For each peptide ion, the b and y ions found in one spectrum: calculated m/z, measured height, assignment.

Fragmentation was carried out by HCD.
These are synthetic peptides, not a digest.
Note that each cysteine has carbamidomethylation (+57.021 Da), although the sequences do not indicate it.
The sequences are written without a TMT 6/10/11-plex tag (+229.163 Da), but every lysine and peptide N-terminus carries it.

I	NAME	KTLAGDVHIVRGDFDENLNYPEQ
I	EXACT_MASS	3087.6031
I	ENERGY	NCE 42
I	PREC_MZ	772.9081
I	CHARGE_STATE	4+
m/z, I, ion
147.076, 330, y(1)
276.119, 80, y(2)
294.218, 40, b(1)++
344.742, 90, b(2)++
373.172, 570, y(3)
401.284, 120, b(3)++
427.596, 50, b(8)+++
436.802, 80, b(4)++
465.313, 50, b(5)++
498.313, 20, b(10)+++
522.826, 1000, b(6)++
536.235, 70, y(4)
550.347, 40, b(11)+++
572.361, 300, b(7)++
587.428, 110, b(1)
607.696, 180, b(13)+++
640.890, 300, b(8)++
656.719, 30, b(14)+++
688.476, 30, b(2)
695.062, 550, b(15)+++
697.432, 70, b(9)++
738.076, 200, b(16)+++
746.966, 40, b(10)++
776.090, 400, b(17)+++
801.560, 40, b(3)
825.017, 20, b(11)++
872.597, 30, b(4)
911.041, 130, b(13)++
929.618, 10, b(5)
984.575, 20, b(14)++
1042.089, 210, b(15)++
1044.645, 270, b(6)
1106.610, 80, b(16)++
1143.714, 80, b(7)
1163.631, 180, b(17)++
1277.195, 20, b(19)++
1280.773, 20, b(8)

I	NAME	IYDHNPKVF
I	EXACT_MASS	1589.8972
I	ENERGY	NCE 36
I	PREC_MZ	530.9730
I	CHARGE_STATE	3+
m/z, I, ion
166.086, 20, y(1)
265.155, 10, y(2)
343.254, 70, b(1)
360.236, 30, y(4)++
379.705, 290, b(4)++
436.727, 290, b(5)++
485.253, 20, b(6)++
506.318, 60, b(2)
621.345, 1000, b(3)
719.465, 470, y(4)
758.403, 130, b(4)
833.508, 40, y(5)
872.446, 40, b(5)

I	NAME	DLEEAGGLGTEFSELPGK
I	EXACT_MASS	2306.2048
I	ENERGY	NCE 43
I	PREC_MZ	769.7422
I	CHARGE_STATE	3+
m/z, I, ion
265.679, 130, y(3)++
345.197, 70, b(1)
376.276, 280, y(1)
433.297, 230, y(2)
458.281, 70, b(2)
530.350, 1000, y(3)
587.324, 140, b(3)
643.434, 110, y(4)
716.366, 230, b(4)
772.477, 40, y(5)
787.404, 130, b(5)
844.425, 140, b(6)
859.509, 50, y(6)
901.446, 540, b(7)
1014.531, 130, b(8)
1071.552, 70, b(9)
1172.600, 30, b(10)
1301.642, 20, b(11)

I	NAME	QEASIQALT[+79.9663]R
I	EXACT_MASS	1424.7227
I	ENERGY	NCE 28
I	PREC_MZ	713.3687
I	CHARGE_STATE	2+
m/z, I, ion
175.119, 1000, y(1)
358.229, 500, b(1)
487.271, 400, b(2)
558.308, 220, b(3)
645.341, 300, b(4)
758.425, 240, b(5)
886.483, 310, b(6)
939.466, 90, y(8)
957.520, 310, b(7)
1070.604, 230, b(8)

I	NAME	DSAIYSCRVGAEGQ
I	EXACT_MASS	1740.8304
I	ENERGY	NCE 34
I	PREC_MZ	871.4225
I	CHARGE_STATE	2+
m/z, I, ion
147.076, 180, y(1)
204.098, 180, y(2)
333.140, 40, y(3)
345.197, 1000, b(1)
404.178, 40, y(4)
432.229, 390, b(2)
461.199, 50, y(5)
503.266, 810, b(3)
560.267, 50, y(6)
591.792, 360, b(8)++
616.350, 890, b(4)
641.327, 70, b(9)++
669.837, 40, b(10)++
705.356, 150, b(11)++
716.369, 80, y(7)
769.877, 490, b(12)++
779.414, 510, b(5)
798.388, 190, b(13)++
866.446, 240, b(6)
876.399, 110, y(8)
963.431, 210, y(9)
1026.476, 50, b(7)
1126.495, 390, y(10)
1182.578, 40, b(8)
1239.579, 190, y(11)
1310.616, 130, y(12)
1397.648, 580, y(13)

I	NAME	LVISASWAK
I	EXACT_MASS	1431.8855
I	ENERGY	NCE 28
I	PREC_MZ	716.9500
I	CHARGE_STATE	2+
m/z, I, ion
343.254, 1000, b(1)
376.276, 490, y(1)
442.323, 940, b(2)
447.313, 370, y(2)
555.407, 640, b(3)
633.392, 240, y(3)
642.439, 250, b(4)
713.476, 280, b(5)
720.424, 380, y(4)
791.461, 260, y(5)
800.508, 250, b(6)
878.493, 580, y(6)
986.587, 50, b(7)
991.577, 390, y(7)
1057.624, 100, b(8)
1090.646, 350, y(8)

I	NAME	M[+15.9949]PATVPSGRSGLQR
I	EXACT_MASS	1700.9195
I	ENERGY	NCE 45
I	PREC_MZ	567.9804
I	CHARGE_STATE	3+
m/z, I, ion
175.119, 1000, y(1)
303.178, 54, y(2)
358.712, 27, y(6)++
377.206, 351, b(1)
387.222, 54, y(7)++
416.262, 27, y(3)
430.738, 14, y(8)++
473.283, 149, y(4)
479.265, 311, y(9)++
528.799, 216, y(10)++
545.295, 54, b(3)
560.315, 311, y(5)
579.323, 68, y(11)++
614.841, 95, y(12)++
615.329, 68, b(10)++
646.343, 122, b(4)
663.368, 716, y(13)++
860.470, 27, y(8)
957.522, 257, y(9)
1056.591, 27, y(10)
1142.619, 27, b(9)
1157.639, 27, y(11)
1325.728, 27, y(13)

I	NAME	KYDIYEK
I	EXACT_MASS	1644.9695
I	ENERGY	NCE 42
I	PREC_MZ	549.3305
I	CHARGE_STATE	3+
m/z, I, ion
294.218, 70, b(1)++
375.749, 30, b(2)++
376.276, 200, y(1)
433.263, 1000, b(3)++
489.805, 70, b(4)++
505.318, 130, y(2)
571.337, 40, b(5)++
587.428, 20, b(1)
635.858, 40, b(6)++
668.382, 130, y(3)
781.466, 120, y(4)
865.518, 70, b(3)
896.493, 30, y(5)
978.602, 20, b(4)
1059.556, 40, y(6)

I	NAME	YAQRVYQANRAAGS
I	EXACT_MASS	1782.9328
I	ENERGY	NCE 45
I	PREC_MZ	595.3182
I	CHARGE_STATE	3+
m/z, I, ion
106.050, 250, y(1)
163.071, 310, y(2)
234.108, 30, y(3)
305.146, 10, y(4)
374.719, 480, b(4)++
393.234, 760, b(1)
424.253, 150, b(5)++
461.247, 110, y(5)
464.271, 1000, b(2)
505.785, 320, b(6)++
518.762, 20, y(10)++
569.814, 640, b(7)++
575.290, 200, y(6)
592.329, 450, b(3)
596.813, 90, y(11)++
605.333, 310, b(8)++
646.327, 500, y(7)
660.842, 30, y(12)++
662.354, 480, b(9)++
696.361, 120, y(13)++
774.385, 350, y(8)
937.449, 430, y(9)
1010.562, 20, b(6)
1036.517, 230, y(10)
1323.701, 30, b(9)

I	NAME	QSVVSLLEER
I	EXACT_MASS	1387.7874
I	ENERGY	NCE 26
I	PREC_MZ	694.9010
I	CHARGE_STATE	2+
m/z, I, ion
175.119, 540, y(1)
304.162, 1000, y(2)
358.229, 410, b(1)
445.261, 130, b(2)
544.329, 210, b(3)
643.398, 240, b(4)
659.372, 90, y(5)
730.430, 160, b(5)
746.404, 90, y(6)
843.514, 290, b(6)
845.473, 190, y(7)
944.541, 80, y(8)
956.598, 290, b(7)
1031.573, 450, y(9)
1085.640, 690, b(8)
1214.683, 300, b(9)

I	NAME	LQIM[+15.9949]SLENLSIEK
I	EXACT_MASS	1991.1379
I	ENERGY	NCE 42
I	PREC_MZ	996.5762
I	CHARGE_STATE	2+
m/z, I, ion
343.254, 720, b(1)
376.276, 560, y(1)
471.313, 1000, b(2)
505.318, 320, y(2)
584.397, 290, b(3)
618.402, 160, y(3)
705.434, 270, y(4)
731.432, 40, b(4)
818.518, 100, y(5)
931.548, 20, b(6)
932.561, 120, y(6)
1060.591, 20, b(7)
1061.604, 70, y(7)
1174.688, 80, y(8)
1261.720, 50, y(9)

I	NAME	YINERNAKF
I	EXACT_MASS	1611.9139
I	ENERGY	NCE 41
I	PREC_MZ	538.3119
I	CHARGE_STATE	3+
m/z, I, ion
166.086, 100, y(1)
393.234, 1000, b(1)
432.766, 250, y(5)++
453.256, 200, b(5)++
497.288, 40, y(6)++
506.318, 730, b(2)
510.277, 140, b(6)++
523.344, 540, y(2)
545.796, 120, b(7)++
554.309, 180, y(7)++
594.381, 450, y(3)
610.851, 210, y(8)++
620.361, 760, b(3)
708.424, 610, y(4)
749.403, 550, b(4)
1090.584, 230, b(7)
1107.611, 100, y(7)

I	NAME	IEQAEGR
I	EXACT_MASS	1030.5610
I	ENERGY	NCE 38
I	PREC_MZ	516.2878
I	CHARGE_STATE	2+
m/z, I, ion
175.119, 550, y(1)
232.140, 1000, y(2)
343.254, 180, b(1)
432.220, 80, y(4)
472.297, 300, b(2)
560.279, 180, y(5)
600.355, 360, b(3)
671.393, 380, b(4)
689.321, 240, y(6)
800.435, 410, b(5)
857.457, 160, b(6)

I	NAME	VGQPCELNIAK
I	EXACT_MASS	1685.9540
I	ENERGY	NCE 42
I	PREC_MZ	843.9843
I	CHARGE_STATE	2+
m/z, I, ion
329.239, 870, b(1)
376.276, 750, y(1)
386.260, 1000, b(2)
447.313, 620, y(2)
514.319, 920, b(3)
560.397, 170, y(3)
611.371, 20, b(4)
674.440, 170, y(4)
771.402, 80, b(5)
787.524, 80, y(5)
900.445, 180, b(6)
916.567, 30, y(6)
1013.529, 50, b(7)
1076.597, 20, y(7)
1127.572, 110, b(8)
1173.650, 80, y(8)